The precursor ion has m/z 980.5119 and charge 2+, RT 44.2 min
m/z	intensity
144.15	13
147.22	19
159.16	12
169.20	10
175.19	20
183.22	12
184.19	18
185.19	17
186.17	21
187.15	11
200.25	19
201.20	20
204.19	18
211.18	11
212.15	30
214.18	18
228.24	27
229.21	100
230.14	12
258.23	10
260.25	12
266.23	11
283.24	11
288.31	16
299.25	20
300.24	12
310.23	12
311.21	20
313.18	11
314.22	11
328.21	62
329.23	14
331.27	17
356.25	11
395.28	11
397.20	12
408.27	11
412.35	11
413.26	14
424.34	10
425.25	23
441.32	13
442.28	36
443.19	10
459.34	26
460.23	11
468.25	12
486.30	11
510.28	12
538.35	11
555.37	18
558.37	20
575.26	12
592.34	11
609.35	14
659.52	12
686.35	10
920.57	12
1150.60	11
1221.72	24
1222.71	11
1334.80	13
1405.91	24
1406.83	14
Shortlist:
1. NNVNIALADDFNTVQAIK - 99%
Mods: none | Molecular formula: C85H138N24O29 | Calculated mass: 1959.0062 Da | Intensity explained: 55% | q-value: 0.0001 | Protein: cysteine--tRNA ligase (LOC725909, A0A7M7L518) | Protein positions: 388-405 | Organism: Apis mellifera | Measured neutral mass: 1959.009 Da
Labelled peaks:
144.15	13	n/a
147.22	19	y1
159.16	12	n/a
169.20	10	n/a
175.19	20	n/a
183.22	12	n/a
184.19	18	n/a
185.19	17	n/a
186.17	21	n/a
187.15	11	n/a
200.25	19	n/a
201.20	20	a2
204.19	18	n/a
211.18	11	b2-18
212.15	30	b2-17
214.18	18	n/a
228.24	27	n/a
229.21	100	b2
230.14	12	n/a
258.23	10	n/a
260.25	12	y2
266.23	11	n/a
283.24	11	n/a
288.31	16	n/a
299.25	20	n/a
300.24	12	n/a
310.23	12	b3-18
311.21	20	b3-17
313.18	11	n/a
314.22	11	n/a
328.21	62	b3
329.23	14	n/a
331.27	17	y3
356.25	11	n/a
395.28	11	n/a
397.20	12	n/a
408.27	11	n/a
412.35	11	n/a
413.26	14	n/a
424.34	10	b4-18
425.25	23	b4-17
441.32	13	y4-18
442.28	36	b4
443.19	10	b4 iso1
459.34	26	y4
460.23	11	n/a
468.25	12	n/a
486.30	11	n/a
510.28	12	n/a
538.35	11	b5-17
555.37	18	b5
558.37	20	y5
575.26	12	n/a
592.34	11	n/a
609.35	14	b6-17
659.52	12	y6
686.35	10	n/a
920.57	12	y8
1150.60	11	y10
1221.72	24	y11
1222.71	11	y11 iso1
1334.80	13	y12
1405.91	24	y13
1406.83	14	y13 iso1

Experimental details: Taxonomy: Apis mellifera. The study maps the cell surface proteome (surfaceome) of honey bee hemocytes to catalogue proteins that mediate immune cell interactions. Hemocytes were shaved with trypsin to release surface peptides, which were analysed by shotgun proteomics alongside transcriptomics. The sample: material: hemocytes; extract: cell-surface tryptic shaving peptides. The proteins were cleaved with trypsin. Instrument and fragmentation method: Orbitrap Exploris 240, HCD. Fragment m/z values are accurate only to about 0.5.